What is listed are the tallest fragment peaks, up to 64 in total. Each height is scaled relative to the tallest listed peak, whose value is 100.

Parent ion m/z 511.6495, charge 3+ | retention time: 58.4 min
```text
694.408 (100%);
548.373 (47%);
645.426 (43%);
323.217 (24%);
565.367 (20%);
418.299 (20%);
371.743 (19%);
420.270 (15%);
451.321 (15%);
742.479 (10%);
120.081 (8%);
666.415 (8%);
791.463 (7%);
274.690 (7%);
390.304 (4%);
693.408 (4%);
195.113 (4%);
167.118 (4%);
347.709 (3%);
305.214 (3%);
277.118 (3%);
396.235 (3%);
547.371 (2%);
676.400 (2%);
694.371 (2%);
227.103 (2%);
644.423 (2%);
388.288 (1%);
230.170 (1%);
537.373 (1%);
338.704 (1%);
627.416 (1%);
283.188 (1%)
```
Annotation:
mz,ion
451.321,y1 +K(tmtpro)
548.373,y2 +P
274.690,y2²⁺
645.426,y3 +P
323.217,y3²⁺
742.479,y4 +P
371.743,y4²⁺
420.270,y5²⁺ +P
418.299,b1 +(tmtpro)-I
565.367,b2 +F
694.408,b3 +E
791.463,b4 +P
627.416,y3-H2O
676.400,b3-H2O
390.304,a1
537.373,a2
666.415,a3
167.118,internal PP-CO
195.113,internal PP
227.103,internal EP
277.118,internal FE
120.081,imm. F
305.214,whole tag
Best match: (tmtpro)-IFEPPPPK(tmtpro)
Assignment confidence: 99%
Could also be: none
Chemical formula: C62[13C]14H119N11[15N]4O17
Matched intensity: 94%
Bonds covered: 7 of 7
Measured neutral mass: 1531.927 Da

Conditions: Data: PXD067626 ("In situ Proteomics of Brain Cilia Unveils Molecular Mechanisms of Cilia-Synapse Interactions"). The biological material was derived from Mus musculus. Recorded for this sample: extract: streptavidin-enriched biotinylated proteins; fraction: fraction 8. The proteins were cleaved with trypsin. Fragmentation used: HCD.